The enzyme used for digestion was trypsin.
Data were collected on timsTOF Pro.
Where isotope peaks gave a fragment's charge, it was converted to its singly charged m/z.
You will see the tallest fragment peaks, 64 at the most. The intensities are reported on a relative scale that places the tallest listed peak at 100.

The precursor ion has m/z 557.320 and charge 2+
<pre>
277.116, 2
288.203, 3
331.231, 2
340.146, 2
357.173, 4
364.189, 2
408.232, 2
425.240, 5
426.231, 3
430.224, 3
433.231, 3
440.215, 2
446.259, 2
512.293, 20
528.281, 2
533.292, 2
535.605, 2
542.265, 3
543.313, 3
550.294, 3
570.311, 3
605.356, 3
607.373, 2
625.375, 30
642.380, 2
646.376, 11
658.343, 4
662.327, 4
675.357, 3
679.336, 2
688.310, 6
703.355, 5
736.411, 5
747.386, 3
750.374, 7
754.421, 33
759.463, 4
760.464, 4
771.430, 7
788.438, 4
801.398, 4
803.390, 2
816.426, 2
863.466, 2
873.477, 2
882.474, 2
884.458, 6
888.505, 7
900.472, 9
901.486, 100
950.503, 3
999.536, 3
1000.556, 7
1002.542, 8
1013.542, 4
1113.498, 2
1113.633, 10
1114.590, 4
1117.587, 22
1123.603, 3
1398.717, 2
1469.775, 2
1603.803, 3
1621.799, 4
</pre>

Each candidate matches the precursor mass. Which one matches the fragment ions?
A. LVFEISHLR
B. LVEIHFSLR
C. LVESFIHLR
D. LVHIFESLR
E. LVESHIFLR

It's A: LVFEISHLR.

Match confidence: 99%
Annotation: 277.116 = FE internal, 288.203 = y2, 408.232 = y3-NH3, 512.293 = y4, 607.373 = y5-H2O, 625.375 = y5, 736.411 = y6-H2O, 754.421 = y6, 884.458 = y7-NH3, 901.486 = y7, 1000.556 = y8, 1113.633 = p